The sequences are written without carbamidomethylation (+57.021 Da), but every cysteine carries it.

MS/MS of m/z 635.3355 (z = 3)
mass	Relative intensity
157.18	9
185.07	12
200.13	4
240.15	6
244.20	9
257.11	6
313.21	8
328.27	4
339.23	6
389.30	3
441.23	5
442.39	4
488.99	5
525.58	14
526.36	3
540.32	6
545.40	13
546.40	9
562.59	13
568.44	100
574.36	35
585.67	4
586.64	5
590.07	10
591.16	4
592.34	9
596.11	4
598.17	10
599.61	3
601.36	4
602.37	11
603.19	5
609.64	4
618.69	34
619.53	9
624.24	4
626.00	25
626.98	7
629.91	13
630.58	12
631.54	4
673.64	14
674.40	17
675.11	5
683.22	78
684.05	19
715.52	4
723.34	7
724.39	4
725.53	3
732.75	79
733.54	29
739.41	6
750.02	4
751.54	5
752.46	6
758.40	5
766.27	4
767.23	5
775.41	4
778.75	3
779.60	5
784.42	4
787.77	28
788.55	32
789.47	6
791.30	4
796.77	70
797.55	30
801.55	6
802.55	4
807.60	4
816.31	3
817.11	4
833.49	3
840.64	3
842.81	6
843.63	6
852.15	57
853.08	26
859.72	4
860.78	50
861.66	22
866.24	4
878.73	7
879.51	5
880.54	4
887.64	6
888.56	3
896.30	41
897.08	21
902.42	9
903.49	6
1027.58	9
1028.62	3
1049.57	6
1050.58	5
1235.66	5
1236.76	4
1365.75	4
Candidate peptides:
1) LAQQVEGEFTQKPGFPK, firm
Modifications: none | Chemical formula: C87H134N22O26 | Share of listed intensity explained: 40% | Backbone bonds with an ion: 12 of 16 | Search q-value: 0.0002 | Protein: Bromodomain adjacent to zinc finger domain protein 2A (BAZ2A, Q9UIF9) | Species: Homo sapiens | Peptide ends: one end was not made by the enzyme
Peak identities:
mz,ion
157.18,a2 or b3(2+)
185.07,b2
244.20,y2
313.21,b3
441.23,b4
525.58,y9(2+)
540.32,b5
545.40,y5
574.36,y15(3+)
590.07,y10(2+)
618.69,y11(2+)
683.22,y12(2+)
732.75,y13(2+)
784.42,y7-17
796.77,y14(2+)
801.55,y7
802.55,y7 M+1
860.78,y15(2+)
896.30,y16(2+)
902.42,y8
903.49,y8 M+1
1049.57,y9
1235.66,y11
1236.76,y11 M+1

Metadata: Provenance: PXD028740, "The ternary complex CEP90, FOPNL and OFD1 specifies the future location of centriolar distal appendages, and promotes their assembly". Sample source (organism): Homo sapiens. The proteins underwent trypsin digestion. The fragmentation method was CID, and the measurements were made on Orbitrap Fusion. The fragment scans are low resolution (about ±0.5 m/z).